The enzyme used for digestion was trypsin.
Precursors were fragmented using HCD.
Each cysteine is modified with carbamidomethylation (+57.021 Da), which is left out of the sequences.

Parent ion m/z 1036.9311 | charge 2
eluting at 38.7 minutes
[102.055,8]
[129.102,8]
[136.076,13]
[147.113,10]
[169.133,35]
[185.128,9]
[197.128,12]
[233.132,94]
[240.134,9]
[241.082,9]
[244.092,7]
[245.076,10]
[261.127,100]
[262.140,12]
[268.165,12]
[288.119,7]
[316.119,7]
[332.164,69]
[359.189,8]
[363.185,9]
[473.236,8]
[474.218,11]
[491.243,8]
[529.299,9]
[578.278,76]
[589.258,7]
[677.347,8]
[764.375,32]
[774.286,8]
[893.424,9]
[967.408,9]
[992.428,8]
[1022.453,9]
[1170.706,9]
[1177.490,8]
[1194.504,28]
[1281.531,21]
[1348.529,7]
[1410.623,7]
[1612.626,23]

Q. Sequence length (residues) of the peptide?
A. Residue count: 19.

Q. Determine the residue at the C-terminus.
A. The residue is lysine (K).

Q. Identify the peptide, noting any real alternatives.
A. M(ox)LAESDESGDEESVSQTDK (99%)

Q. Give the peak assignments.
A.
- b2, 261.13
- a2, 233.13
- y5, 578.28
- b3, 332.16
- y7, 764.38
- y11, 1194.50
- y15, 1612.63
- y12, 1281.53
- y2, 262.14
- b3-CH4SO, 268.17
- b2-CH4SO, 197.13
- y4-NH3, 474.22
- int(DE), 245.08
- y1, 147.11
- y9, 1022.45
- y8, 893.42
- y3, 363.19
- int(LA), 185.13
- y11-NH3, 1177.49
- b7-H2O, 774.29
- y6, 677.35
- y4, 491.24
- y1-H2O, 129.10
- imm(E), 102.06
- y4-H2O, 473.24
- y11-NH3++, 589.26
- int(AES), 288.12

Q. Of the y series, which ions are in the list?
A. y1, y2, y3, y4, y5, y6, y7, y8, y9, y11, y12 and y15.

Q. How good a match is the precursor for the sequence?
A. Computed m/z 1036.9261, giving +4.9 ppm error.

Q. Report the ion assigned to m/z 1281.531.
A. m/z 1281.531 is assigned as y12, that is, the last 12 residues (SGDEESVSQTDK), charge 1+.

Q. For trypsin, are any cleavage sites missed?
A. It has none.